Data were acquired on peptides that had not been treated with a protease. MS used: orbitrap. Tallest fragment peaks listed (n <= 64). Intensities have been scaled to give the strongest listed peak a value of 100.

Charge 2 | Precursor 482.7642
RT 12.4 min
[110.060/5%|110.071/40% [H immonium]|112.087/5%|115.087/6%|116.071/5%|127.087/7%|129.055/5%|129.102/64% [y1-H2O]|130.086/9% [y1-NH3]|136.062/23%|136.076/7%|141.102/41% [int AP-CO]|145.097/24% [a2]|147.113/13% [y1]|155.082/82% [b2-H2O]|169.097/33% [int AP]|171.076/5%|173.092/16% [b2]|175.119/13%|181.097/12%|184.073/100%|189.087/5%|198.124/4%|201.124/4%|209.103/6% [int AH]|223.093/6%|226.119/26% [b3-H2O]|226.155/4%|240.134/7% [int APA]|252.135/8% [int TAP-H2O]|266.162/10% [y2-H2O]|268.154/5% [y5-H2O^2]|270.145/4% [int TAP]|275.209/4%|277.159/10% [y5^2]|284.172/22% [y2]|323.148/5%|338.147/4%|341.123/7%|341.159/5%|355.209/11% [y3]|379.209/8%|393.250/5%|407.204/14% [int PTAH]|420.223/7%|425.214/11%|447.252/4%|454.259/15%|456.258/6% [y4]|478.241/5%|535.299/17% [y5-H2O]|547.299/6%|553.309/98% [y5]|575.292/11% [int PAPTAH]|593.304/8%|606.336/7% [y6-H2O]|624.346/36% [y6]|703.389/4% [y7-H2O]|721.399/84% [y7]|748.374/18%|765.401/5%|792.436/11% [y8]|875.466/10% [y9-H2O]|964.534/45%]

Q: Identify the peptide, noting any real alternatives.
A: ATAPAPTAHK (firm)

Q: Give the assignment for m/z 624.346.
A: m/z 624.346 represents y6, namely the last 6 residues (APTAHK), charge 1+.

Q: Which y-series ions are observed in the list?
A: y1, y2, y3, y4, y5, y6, y7 and y8.

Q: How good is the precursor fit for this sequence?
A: The calculated value is m/z 482.7642, and the resulting error is +0.1 ppm.